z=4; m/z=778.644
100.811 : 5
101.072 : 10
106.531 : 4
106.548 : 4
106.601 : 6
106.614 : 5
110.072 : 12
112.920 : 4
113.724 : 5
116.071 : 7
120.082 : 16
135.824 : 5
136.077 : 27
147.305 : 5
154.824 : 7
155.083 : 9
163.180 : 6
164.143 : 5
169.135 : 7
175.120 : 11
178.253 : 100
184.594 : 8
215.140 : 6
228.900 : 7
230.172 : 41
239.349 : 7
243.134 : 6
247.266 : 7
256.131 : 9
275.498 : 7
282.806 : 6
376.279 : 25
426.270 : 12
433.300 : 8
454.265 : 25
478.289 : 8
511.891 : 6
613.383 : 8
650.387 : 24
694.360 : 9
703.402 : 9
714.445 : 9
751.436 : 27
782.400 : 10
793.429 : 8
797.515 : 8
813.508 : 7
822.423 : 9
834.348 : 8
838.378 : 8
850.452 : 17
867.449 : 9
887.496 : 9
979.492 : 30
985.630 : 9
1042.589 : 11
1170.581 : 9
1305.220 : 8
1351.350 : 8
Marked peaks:
imm(Q)	101.07
imm(H)	110.07
imm(F)	120.08
imm(Y)	136.08
y(1)	175.12
cleaved tag	230.17
b(2)	478.29
y(5)	694.36
b(4)	703.40
b(11)++	782.40
y(6)	793.43
y(7)	850.45
y(8)	979.49
Call: [+229.1629]-TFPQFC[+57.0215]LTTHTPEETIEGVNELYR - fairly confident, 90%
PTMs: a TMT 6/10/11-plex tag on the N-terminus and carbamidomethylation on C6
Molecular formula: C136[13C]4H212N33[15N]O44S
Explained intensity: 30%
Taxon: Desulfitobacterium hafniense
Precursor neutral mass: 3110.547 Da

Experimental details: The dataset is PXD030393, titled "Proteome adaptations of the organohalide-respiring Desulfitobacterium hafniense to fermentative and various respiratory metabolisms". The sample was prepared from Desulfitobacterium hafniense DCB-2. Recorded for this sample: strain: DCB-2; material: cells; extract: OFF-Gel peptide fraction; fraction: 02. enzyme=trypsin. For these measurements the instrument was Orbitrap Fusion Lumos and fragmentation was done by HCD.